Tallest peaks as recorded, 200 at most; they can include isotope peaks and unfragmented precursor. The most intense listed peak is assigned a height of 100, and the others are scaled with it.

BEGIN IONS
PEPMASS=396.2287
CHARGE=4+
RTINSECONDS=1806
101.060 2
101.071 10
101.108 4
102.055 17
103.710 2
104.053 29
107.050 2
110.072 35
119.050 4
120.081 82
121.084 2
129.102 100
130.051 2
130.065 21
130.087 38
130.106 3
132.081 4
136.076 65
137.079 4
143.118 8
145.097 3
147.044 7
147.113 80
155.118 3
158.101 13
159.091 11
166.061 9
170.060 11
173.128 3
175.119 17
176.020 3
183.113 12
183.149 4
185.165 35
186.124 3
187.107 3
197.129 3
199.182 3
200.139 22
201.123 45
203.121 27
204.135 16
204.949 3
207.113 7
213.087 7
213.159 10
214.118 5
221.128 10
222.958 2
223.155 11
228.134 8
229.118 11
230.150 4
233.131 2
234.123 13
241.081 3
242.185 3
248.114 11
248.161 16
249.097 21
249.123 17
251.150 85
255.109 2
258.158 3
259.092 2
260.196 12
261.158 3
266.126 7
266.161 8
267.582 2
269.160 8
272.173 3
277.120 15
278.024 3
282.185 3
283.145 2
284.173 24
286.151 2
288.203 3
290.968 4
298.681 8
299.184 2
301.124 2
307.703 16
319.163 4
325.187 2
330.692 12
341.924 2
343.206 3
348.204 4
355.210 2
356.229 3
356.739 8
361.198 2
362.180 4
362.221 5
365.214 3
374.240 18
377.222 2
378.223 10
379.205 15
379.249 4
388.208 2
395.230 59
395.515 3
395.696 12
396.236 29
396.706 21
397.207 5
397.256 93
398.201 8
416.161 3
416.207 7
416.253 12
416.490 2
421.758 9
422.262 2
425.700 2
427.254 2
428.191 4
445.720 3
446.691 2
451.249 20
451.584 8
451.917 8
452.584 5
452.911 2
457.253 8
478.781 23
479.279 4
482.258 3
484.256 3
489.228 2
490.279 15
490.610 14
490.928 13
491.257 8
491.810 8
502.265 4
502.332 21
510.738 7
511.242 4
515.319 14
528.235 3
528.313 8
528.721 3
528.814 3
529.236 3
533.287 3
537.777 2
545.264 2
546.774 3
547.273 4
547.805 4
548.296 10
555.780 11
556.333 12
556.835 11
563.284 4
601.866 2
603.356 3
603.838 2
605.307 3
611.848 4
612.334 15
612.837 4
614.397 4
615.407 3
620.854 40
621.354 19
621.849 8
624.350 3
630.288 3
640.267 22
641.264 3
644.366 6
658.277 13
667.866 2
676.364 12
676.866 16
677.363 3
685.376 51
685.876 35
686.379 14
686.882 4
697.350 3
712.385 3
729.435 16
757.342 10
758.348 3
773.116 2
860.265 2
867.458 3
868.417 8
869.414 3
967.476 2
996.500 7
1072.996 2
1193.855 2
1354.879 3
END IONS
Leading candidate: IVEEERNPLKNIK
How sure: 99%
PTMs: none | Chemical formula: C69H120N20O22 | Monoisotopic mass: 1580.8886 Da | Precursor error: -1.8 ppm | Explained intensity: 29% | Cleavages seen: 11 of 12 | Source protein: A-kinase anchor protein 14 (AKAP14, Q86UN6) | Protein positions: 54-66 | Observed mass: 1580.886 Da | Order not shown by the fragments: R6-N7
What each peak is:
immonium K: 101.108
immonium E: 102.055
y1-H2O: 129.102
y1-NH3: 130.087
y1: 147.113
a2: 185.165
b2: 213.159
y2-H2O: 242.185
y2: 260.196
int NPL: 325.187
y3-H2O: 356.229
y6^2+: 356.739
y3: 374.240
y11^3+: 457.253
y12^3+: 490.279
y12^3+ 13C: 490.610
y8^2+: 491.810
y4: 502.332
int EERN: 529.236
y9^2+: 556.333
y9^2+ 13C: 556.835
y10-H2O^2+: 611.848
y10-NH3^2+: 612.334
y10-NH3^2+ 13C: 612.837
y10^2+: 620.854
y10^2+ 13C: 621.354
y11-H2O^2+: 676.364
y11-NH3^2+: 676.866
y11-NH3^2+ 13C: 677.363
y11^2+: 685.376
y11^2+ 13C: 685.876
y11^2+ 13C2: 686.379
y11^2+ 13C3: 686.882
b8: 967.476

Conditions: The origin of the sample is Homo sapiens. Recorded for this sample: material: ejaculated spermatozoa. Peptides were produced with trypsin as the protease. Fragmentation | HCD.